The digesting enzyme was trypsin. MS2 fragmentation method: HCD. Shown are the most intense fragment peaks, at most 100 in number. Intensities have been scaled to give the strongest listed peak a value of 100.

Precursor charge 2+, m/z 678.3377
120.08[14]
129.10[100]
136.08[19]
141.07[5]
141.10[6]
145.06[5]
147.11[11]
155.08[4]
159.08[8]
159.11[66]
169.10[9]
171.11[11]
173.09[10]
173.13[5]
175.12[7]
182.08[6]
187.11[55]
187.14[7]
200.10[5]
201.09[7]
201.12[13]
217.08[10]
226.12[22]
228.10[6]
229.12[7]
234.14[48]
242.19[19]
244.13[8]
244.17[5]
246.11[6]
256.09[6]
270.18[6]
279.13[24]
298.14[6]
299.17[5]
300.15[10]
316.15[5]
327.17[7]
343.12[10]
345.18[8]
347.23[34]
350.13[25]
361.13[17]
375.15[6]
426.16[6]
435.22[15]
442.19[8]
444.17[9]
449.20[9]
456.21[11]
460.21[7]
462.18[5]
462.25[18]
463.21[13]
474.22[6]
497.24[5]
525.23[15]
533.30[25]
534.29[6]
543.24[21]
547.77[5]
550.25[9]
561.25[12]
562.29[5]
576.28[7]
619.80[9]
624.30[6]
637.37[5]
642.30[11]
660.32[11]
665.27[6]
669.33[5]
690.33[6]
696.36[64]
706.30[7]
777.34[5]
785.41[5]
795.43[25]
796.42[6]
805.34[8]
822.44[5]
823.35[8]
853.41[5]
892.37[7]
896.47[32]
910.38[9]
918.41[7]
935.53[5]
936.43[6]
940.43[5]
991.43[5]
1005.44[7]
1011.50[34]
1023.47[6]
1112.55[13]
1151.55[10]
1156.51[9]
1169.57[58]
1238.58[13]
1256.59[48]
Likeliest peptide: VSGTDTVYADIKS
Match confidence: 99%
Formula: C58H94N14O23
Theoretical neutral mass: 1354.6616 Da
Precursor error: -0.6 ppm
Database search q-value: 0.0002
Residues the ladder does not order: K12-S13
Peak annotations:
immonium Y	136.08
internal-GT-H2O	141.07
internal-SG	145.06
internal-GT	159.08
a2	159.11
b2-H2O	169.10
internal-TV-CO	173.13
b2	187.11
internal-TV	201.12
internal-TD	217.08
b3-H2O	226.12
internal-SGT-H2O	228.10
internal-DI	229.12
y2	234.14
internal-IK	242.19
b3	244.13
internal-SGT	246.11
internal-DTV-H2O	298.14
internal-ADI	300.15
internal-DTV	316.15
b4-H2O	327.17
b4	345.18
y3	347.23
internal-YAD	350.13
internal-SGTD	361.13
internal-GTDT	375.15
internal-TVYA	435.22
b5-H2O	442.19
internal-VYAD	449.20
b5	460.21
y4	462.25
internal-YADI	463.21
y5	533.30
b6-H2O	543.24
y10-H2O(2+)	547.77
b6	561.25
y11-H2O(2+)	576.28
y12-H2O(2+)	619.80
b7-H2O	642.30
b7	660.32
precursor-H2O(2+)	669.33
y6	696.36
y7	795.43
y8	896.47
b10-H2O	991.43
y9	1011.50
y10	1112.55
y11-H2O	1151.55
y11	1169.57
y12-H2O	1238.58
y12	1256.59